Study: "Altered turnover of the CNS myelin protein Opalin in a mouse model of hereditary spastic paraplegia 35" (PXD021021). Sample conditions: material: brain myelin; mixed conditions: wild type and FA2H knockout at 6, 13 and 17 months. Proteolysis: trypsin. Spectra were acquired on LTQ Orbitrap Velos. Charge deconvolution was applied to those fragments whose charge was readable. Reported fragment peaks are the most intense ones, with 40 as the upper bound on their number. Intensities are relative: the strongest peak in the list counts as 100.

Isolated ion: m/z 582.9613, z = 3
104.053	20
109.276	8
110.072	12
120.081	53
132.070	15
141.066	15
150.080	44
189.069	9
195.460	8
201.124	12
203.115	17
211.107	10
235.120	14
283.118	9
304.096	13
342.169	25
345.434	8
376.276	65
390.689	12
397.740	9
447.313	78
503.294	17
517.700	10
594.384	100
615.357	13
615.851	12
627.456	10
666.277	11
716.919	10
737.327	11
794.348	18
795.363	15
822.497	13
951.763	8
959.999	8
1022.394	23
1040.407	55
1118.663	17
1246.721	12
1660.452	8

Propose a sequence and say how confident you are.
- HPESNTAGMDIFAK[TMT6plex] [99%]

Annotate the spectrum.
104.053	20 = imm M
109.276	8 = ?
110.072	12 = imm H
120.081	53 = imm F
132.070	15 = ?
141.066	15 = ?
150.080	44 = ?
189.069	9 = internal GM
195.460	8 = ?
201.124	12 = ?
203.115	17 = ?
211.107	10 = ?
235.120	14 = b2
283.118	9 = b5²⁺
304.096	13 = internal GMD
342.169	25 = ?
345.434	8 = ?
376.276	65 = y1
390.689	12 = ?
397.740	9 = ?
447.313	78 = y2
503.294	17 = ?
517.700	10 = ?
594.384	100 = y3
615.357	13 = ?
615.851	12 = ?
627.456	10 = ?
666.277	11 = b6
716.919	10 = ?
737.327	11 = b7
794.348	18 = b8
795.363	15 = ?
822.497	13 = y5
951.763	8 = ?
959.999	8 = ?
1022.394	23 = b10-H2O
1040.407	55 = b10
1118.663	17 = ?
1246.721	12 = ?
1660.452	8 = ?

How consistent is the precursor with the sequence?
Calc. m/z 582.9609, error +0.6 ppm.

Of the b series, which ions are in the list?
b2, b5, b6, b7, b8 and b10.